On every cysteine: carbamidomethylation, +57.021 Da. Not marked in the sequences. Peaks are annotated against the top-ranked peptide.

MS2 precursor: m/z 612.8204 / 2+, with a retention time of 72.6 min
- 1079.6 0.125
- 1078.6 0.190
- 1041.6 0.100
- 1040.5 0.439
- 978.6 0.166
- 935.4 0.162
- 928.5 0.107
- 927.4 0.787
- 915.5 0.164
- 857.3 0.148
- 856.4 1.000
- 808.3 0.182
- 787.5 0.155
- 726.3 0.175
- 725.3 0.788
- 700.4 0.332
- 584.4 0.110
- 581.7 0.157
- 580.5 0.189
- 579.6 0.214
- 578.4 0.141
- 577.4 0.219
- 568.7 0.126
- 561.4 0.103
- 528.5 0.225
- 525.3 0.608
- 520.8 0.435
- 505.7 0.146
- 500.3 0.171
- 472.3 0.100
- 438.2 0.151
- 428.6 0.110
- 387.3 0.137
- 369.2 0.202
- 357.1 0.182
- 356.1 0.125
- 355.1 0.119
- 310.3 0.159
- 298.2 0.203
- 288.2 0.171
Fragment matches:
| m/z | ion |
|---|---|
| 310.3 | y2 +YK |
| 438.2 | y3 +Q |
| 525.3 | y4 +S |
| 725.3 | y6 +EA |
| 856.4 | y7 +M |
| 927.4 | y8 +A |
| 1040.5 | y9 +L |
| 520.8 | y9(2+) |
| 577.4 | y10(2+) +L |
| 298.2 | b3 +ALL |
| 369.2 | b4 +A |
| 500.3 | b5 +M |
| 700.4 | b7 +EA |
| 787.5 | b8 +S |
| 915.5 | b9 +Q |
| 1078.6 | b10 +Y |
| 472.3 | a5 |
| 726.3 | y6 isotope |
| 857.3 | y7 isotope |
| 928.5 | y8 isotope |
| 1041.6 | y9 isotope |
| 1079.6 | b10 isotope |
Suggested sequence: ALLAMEASQYK
Est. probability: 0.99
Not ruled out: none
Molecular formula: C54H89N13O17S | Calculated monoisotopic mass: 1223.6220 Da | Precursor neutral mass: 1223.626 Da

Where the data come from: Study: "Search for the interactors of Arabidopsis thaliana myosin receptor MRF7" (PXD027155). Taxonomy: Arabidopsis thaliana. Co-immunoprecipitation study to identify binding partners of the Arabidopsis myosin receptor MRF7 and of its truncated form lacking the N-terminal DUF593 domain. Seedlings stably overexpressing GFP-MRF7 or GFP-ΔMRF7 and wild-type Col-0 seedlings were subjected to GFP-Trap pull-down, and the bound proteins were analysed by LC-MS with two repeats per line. Experimental condition: strain: Col-0; material: whole seedlings; genotype: overexpression of GFP-MRF7; treatment: GFP-Trap pull-down; time: 2 weeks; medium: half-strength MS agar; extract: GFP-Trap co-immunoprecipitate, in-gel trypsin digest. The protein sample was treated with trypsin for digestion. Note that the data were acquired on LTQ Orbitrap Velos with CID fragmentation. Low-resolution MS/MS; allow 0.5 m/z on fragment masses.